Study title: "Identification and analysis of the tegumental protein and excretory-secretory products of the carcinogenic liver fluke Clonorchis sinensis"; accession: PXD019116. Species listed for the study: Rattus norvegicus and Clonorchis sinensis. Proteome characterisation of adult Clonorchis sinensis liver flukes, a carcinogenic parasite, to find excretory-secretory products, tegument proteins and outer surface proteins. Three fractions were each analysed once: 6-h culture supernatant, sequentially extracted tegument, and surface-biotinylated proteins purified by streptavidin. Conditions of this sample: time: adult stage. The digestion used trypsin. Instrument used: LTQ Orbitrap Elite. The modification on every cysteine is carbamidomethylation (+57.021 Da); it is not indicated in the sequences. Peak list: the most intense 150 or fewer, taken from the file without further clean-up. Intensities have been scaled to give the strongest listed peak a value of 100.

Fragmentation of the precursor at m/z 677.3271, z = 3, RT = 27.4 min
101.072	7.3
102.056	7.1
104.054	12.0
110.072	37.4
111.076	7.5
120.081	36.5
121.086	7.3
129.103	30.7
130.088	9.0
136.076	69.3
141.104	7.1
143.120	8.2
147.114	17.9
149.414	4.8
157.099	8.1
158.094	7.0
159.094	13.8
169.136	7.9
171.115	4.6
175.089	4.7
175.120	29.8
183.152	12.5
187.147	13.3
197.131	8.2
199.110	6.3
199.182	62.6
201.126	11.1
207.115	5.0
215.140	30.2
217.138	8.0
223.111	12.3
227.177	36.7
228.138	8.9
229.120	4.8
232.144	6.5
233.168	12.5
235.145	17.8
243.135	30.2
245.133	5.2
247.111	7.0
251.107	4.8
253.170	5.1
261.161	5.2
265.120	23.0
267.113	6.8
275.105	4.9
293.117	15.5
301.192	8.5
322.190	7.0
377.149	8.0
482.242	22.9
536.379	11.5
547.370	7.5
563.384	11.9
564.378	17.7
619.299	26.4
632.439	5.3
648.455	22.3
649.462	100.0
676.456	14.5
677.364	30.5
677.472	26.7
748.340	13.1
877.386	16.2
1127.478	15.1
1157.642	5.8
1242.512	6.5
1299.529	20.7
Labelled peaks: 175.12 [y1], 232.14 [y2], 482.24 [y4], 619.30 [y5], 748.34 [y6], 877.39 [y7], 1127.48 [y9], 1242.51 [y10], 1299.53 [y11], 227.18 [b2], 158.09 [y1-17], 199.18 [a2], 102.06 [E immonium], 110.07 [H immonium], 136.08 [Y immonium], 111.08 [H immonium M+1]
First choice: LLLEYVGDSYEEHSYGR, 0.99
Mods: none | Calculated monoisotopic mass: 2028.9429 Da | Matched intensity: 35% | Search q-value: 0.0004 | Residues the ladder does not order: L3-V6, S9-Y10, S14-Y15